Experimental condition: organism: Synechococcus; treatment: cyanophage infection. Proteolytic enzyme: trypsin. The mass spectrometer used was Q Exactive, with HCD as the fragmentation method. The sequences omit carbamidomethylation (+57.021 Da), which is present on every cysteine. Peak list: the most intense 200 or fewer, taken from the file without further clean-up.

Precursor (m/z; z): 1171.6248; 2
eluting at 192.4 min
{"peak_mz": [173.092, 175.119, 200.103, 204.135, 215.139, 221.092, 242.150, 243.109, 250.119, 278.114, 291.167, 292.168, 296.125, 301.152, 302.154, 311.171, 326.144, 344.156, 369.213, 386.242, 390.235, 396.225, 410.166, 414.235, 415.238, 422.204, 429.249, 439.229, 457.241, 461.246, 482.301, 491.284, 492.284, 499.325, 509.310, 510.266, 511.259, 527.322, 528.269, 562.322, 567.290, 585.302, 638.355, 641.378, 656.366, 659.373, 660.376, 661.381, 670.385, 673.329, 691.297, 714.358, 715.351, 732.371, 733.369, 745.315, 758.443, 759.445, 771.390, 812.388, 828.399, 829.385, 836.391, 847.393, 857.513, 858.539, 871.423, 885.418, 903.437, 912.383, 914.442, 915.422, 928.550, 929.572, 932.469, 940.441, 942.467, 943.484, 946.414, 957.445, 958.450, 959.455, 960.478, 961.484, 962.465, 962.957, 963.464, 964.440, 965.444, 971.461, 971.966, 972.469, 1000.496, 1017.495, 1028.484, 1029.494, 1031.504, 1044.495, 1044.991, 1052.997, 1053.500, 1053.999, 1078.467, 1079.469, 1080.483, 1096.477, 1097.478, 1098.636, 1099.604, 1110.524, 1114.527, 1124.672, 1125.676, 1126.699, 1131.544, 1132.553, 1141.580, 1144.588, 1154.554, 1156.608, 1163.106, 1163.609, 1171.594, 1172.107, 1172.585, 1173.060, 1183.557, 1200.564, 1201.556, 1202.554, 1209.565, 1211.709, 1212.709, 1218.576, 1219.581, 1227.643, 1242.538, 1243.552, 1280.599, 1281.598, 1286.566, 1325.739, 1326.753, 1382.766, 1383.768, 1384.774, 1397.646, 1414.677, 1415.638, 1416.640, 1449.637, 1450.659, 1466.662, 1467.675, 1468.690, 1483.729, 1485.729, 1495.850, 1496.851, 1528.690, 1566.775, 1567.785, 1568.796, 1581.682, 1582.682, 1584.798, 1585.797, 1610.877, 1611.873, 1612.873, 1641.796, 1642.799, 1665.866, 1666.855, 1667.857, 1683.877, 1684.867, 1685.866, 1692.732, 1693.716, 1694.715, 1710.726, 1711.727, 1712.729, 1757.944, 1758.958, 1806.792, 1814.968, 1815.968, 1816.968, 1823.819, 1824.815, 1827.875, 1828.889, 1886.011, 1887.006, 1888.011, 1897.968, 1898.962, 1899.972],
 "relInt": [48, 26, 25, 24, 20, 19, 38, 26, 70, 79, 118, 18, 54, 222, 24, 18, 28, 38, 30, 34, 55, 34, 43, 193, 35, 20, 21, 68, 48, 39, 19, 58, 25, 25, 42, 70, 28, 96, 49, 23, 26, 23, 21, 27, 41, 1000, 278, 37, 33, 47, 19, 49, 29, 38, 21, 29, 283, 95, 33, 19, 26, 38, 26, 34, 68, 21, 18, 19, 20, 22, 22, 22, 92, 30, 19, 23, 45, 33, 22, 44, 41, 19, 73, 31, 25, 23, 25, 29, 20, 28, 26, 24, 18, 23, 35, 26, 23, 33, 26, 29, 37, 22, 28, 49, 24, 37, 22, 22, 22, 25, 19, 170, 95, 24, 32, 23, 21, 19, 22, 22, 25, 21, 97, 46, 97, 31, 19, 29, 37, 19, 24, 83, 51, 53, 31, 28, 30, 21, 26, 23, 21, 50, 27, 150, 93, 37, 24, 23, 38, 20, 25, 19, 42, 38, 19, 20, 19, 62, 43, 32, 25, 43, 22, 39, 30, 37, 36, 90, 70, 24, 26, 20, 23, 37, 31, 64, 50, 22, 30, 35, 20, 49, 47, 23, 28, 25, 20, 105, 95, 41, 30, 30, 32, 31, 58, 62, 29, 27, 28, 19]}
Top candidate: GGQTLAGFDLGNSPVAVVPATVSGK
Confidence in the match: confident
Theoretical neutral mass: 2341.2278 Da
Mass error: +3.1 ppm
Order not fixed by the main ion series: G1-Q3, P14-V15, G24-K25
Peak assignments: 173.092 -> internal AT, 204.135 -> y2, 215.139 -> internal TL, 242.150 -> internal LAG, 243.109 -> b3, 291.167 -> y3, 292.168 -> y3 M+1, 326.144 -> b4-H2O, 344.156 -> b4, 369.213 -> internal VPAT, 390.235 -> y4, 414.235 -> internal QTLA, 415.238 -> internal QTLA M+1, 429.249 -> a5, 439.229 -> b5-H2O, 457.241 -> b5, 491.284 -> y5, 492.284 -> y5 M+1, 510.266 -> b6-H2O, 511.259 -> b6-NH3, 562.322 -> y6, 567.290 -> b7-H2O, 585.302 -> b7, 659.373 -> y7, 660.376 -> y7 M+1, 661.381 -> y7 M+2, 714.358 -> b8-H2O, 715.351 -> b8-NH3, 732.371 -> b8, 733.369 -> b8 M+1, 758.443 -> y8, 759.445 -> y8 M+1, 829.385 -> b9-H2O, 847.393 -> b9, 857.513 -> y9, 928.550 -> y10, 942.467 -> b10-H2O, 960.478 -> b10, 961.484 -> b10 M+1, 1017.495 -> b11, 1114.527 -> b12-NH3, 1124.672 -> y12, 1125.676 -> y12 M+1, 1131.544 -> b12, 1132.553 -> b12 M+1, 1163.106 -> precursor-NH3 2+, 1163.609 -> precursor-NH3 2+ M+1, 1200.564 -> b13-H2O, 1201.556 -> b13-NH3, 1202.554 -> b13-NH3 M+1, 1211.709 -> y13, 1212.709 -> y13 M+1, 1218.576 -> b13, 1219.581 -> b13 M+1, 1325.739 -> y14, 1326.753 -> y14 M+1, 1382.766 -> y15, 1383.768 -> y15 M+1, 1384.774 -> y15 M+2, 1485.729 -> b16, 1495.850 -> y16, 1496.851 -> y16 M+1, 1566.775 -> b17-H2O, 1567.785 -> b17-NH3, 1568.796 -> b17-NH3 M+1, 1584.798 -> b17, 1585.797 -> b17 M+1, 1610.877 -> y17, 1611.873 -> y17 M+1, 1612.873 -> y17 M+2, 1665.866 -> b18-H2O, 1666.855 -> b18-NH3, 1667.857 -> b18-NH3 M+1, 1683.877 -> b18, 1684.867 -> b18 M+1, 1685.866 -> b18 M+2, 1757.944 -> y18, 1758.958 -> y18 M+1, 1814.968 -> y19, 1815.968 -> y19 M+1, 1816.968 -> y19 M+2, 1886.011 -> y20, 1887.006 -> y20 M+1, 1888.011 -> y20 M+2